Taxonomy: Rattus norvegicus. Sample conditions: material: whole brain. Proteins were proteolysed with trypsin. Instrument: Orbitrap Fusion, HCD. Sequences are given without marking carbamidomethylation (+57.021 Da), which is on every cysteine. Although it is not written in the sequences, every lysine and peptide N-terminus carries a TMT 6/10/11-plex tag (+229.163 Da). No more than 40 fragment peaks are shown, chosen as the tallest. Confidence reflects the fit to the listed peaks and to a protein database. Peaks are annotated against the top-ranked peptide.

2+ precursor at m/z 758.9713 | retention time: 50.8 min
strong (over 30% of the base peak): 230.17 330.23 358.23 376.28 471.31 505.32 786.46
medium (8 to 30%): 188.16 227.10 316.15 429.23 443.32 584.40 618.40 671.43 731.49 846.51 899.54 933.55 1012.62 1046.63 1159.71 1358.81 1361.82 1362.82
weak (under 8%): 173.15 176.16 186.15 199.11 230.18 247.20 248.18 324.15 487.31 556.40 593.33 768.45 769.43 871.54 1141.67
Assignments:
376.28: y1 +K
505.32: y2 +E
618.40: y3 +I
731.49: y4 +L
846.51: y5 +D
933.55: y6 +S
1046.63: y7 +L
1159.71: y8 +L
358.23: b1 +Q
471.31: b2 +L
584.40: b3 +L
671.43: b4 +S
786.46: b5 +D
899.54: b6 +L
1012.62: b7 +I
1141.67: b8 +E
487.31: y2-H2O
768.45: b5-H2O
769.43: b5-NH3
330.23: a1
443.32: a2
556.40: a3
871.54: a6
316.15: int. LSD
429.23: int. LLSD
230.17: whole tag
Possible identities:
#1 QLLSDLIEK - firm, 99%
Modifications: only the fixed ones
Explained intensity: 87%
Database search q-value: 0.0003
Order not fixed by the main ion series: none